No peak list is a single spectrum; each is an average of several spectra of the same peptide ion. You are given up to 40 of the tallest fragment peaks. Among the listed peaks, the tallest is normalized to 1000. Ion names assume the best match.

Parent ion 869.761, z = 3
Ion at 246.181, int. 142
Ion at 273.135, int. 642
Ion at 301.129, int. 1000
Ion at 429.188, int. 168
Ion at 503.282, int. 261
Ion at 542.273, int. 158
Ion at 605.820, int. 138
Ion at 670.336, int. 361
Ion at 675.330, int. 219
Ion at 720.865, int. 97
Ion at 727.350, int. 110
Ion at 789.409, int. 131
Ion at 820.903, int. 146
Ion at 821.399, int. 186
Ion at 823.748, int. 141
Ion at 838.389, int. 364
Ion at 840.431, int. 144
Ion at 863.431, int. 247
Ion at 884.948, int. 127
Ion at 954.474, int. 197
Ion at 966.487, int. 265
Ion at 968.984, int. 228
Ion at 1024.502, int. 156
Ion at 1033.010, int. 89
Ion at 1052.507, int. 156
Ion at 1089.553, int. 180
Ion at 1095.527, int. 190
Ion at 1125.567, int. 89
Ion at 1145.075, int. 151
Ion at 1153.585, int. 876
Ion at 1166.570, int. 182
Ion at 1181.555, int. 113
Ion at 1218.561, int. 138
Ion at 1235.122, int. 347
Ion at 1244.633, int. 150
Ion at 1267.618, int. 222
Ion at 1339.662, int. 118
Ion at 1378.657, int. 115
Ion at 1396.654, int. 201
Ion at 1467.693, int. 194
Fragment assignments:
ion	m/z
y2+	246.181
y4+	503.282
y6+	675.330
y7+	838.389
y8+	966.487
y9+	1095.527
y10+	1166.570
y11+	1267.618
y12+	1396.654
y13+	1467.693
y20++	1125.567
b2+	301.129
b4+	429.188
b5+	542.273
b6+	670.336
b7+	727.350
b8+	840.431
b9+	954.474
b15++	821.399
b21++	1181.555
y12-H2O+	1378.657
y18-H2O++	1024.502
y21-H2O++	1145.075
a2+	273.135
Proposed peptide: HYGALQGLNK(+58.01)AETAEKYGDEQVK
Conf.: high
Modifications: carboxymethylation on K10 | Formula: C113H175N31O40 | Monoisotopic mass: 2606.2613 Da | Intensity explained: 64% | Cleavages seen: 18 of 22 | Protein's organism: Escherichia coli | Order not fixed by the main ion series: H1-Y2, G18-D19, E20-Q21, V22-K23

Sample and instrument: In terms of species, the sample is from Escherichia coli. The peptide ions were fragmented by HCD.